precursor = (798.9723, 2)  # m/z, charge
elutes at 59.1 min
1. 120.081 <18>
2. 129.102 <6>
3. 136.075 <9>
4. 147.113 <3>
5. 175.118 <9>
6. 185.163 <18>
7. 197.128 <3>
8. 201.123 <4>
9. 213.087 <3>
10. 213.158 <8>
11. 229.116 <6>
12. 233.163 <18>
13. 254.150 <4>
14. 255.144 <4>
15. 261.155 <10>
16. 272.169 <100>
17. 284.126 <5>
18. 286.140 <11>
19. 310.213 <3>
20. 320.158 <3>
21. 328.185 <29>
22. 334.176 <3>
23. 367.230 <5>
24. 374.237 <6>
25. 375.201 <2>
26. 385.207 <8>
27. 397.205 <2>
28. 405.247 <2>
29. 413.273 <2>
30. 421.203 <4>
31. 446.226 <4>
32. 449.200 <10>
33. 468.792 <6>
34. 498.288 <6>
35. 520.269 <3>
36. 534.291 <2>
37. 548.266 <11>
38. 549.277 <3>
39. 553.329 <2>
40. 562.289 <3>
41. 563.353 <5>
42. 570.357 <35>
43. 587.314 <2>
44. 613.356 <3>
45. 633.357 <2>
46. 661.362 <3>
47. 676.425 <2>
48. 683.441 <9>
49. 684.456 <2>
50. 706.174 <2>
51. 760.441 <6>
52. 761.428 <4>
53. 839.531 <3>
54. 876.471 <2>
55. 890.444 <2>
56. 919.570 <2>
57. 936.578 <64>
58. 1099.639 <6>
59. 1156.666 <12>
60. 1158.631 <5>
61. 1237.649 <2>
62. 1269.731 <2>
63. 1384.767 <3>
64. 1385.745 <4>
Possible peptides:
1) VIDLGYPGVLPVLNK, probability 99%
PTMs: none; Molecular formula: C76H125N17O20; Theoretical neutral mass: 1595.9287 Da; Explained intensity: 55%; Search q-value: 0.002; From protein: Aspartyl/glutamyl-tRNA(Asn/Gln) amidotransferase subunit B (gatB, O30509); Protein positions: 39-53; Protein's organism: Bacillus subtilis; Order not fixed by the main ion series: V1-I2, G8-V9, P11-V12
Assigned peaks: 147.113 (y(1)) | 261.155 (y(2)) | 374.237 (y(3)) | 570.357 (y(5)) | 683.441 (y(6)) | 839.531 (y(8)) | 936.578 (y(9)) | 468.792 (y(9)^2+) | 1099.639 (y(10)) | 1156.666 (y(11)) | 1269.731 (y(12)) | 1384.767 (y(13)) | 213.158 (b(2)) | 328.185 (b(3)) | 498.288 (b(5)) | 661.362 (b(6)) | 129.102 (y(1)-18) | 553.329 (y(5)-17) | 919.570 (y(9)-17) | 185.163 (a(2)) | 633.357 (a(6)) | 197.128 (internal PV) | 201.123 (internal ID-28) | 229.116 (internal ID) | 254.150 (internal PGV) | 286.140 (internal DLG) | 310.213 (internal VLP) | 334.176 (internal LGY) | 367.230 (internal PGVL) | 449.200 (internal DLGY) | 563.353 (internal PGVLPV) | 136.075 (immonium Y)

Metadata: organism=Bacillus subtilis. Sample details: strain: NCIB3610. The protein sample was treated with trypsin for digestion. The instrument used was Q Exactive.